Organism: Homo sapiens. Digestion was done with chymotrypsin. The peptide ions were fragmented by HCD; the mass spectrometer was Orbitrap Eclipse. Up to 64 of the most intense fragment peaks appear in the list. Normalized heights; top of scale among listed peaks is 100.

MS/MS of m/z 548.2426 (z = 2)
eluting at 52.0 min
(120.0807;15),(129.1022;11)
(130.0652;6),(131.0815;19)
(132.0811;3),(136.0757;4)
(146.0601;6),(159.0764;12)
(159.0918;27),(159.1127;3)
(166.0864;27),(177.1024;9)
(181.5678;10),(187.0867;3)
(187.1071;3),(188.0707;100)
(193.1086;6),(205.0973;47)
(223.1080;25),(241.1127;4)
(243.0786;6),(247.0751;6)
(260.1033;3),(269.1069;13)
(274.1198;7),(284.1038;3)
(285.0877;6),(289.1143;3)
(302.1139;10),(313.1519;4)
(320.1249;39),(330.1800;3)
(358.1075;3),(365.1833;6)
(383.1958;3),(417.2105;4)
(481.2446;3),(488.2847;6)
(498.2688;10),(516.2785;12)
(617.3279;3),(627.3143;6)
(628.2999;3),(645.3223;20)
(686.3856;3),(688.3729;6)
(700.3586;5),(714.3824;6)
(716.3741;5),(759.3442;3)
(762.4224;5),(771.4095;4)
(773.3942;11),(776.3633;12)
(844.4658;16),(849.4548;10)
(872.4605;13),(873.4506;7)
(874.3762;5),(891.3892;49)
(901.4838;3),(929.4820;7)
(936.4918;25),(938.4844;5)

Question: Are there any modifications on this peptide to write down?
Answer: No.

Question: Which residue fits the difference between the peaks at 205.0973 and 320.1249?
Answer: The peaks are 115.0276 apart, matching aspartate (D) with residue mass 115.0269.

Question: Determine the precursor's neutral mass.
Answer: Using (m/z − 1.00728) × 2, the mass is 1094.471 Da.

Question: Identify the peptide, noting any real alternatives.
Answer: KSNSVEMDW
Probability: 0.99

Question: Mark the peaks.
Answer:
ion	m/z
b8	891.3892
y1	205.0973
y2	320.1249
imm. W	159.0918
b6	645.3223
b7	776.3633
b5	516.2785
b5-H2O	498.2688
y2-H2O	302.1139
b6-H2O	627.3143
a5	488.2847
b3-NH3	313.1519
b4	417.2105
y1-H2O	187.0867
b6-NH3	628.2999
SNS internal	289.1143
b3	330.1800
a6	617.3279
Looks chimeric with: SASSGRGLGVGF, charge 2, m/z 547.78; its peaks: b2 159.0764, y1 166.0864, y2 223.1080, b8 716.3741, y8 762.4224, b9 773.3942, y9 849.4548, b10 872.4605, b11 929.4820, y10 936.4918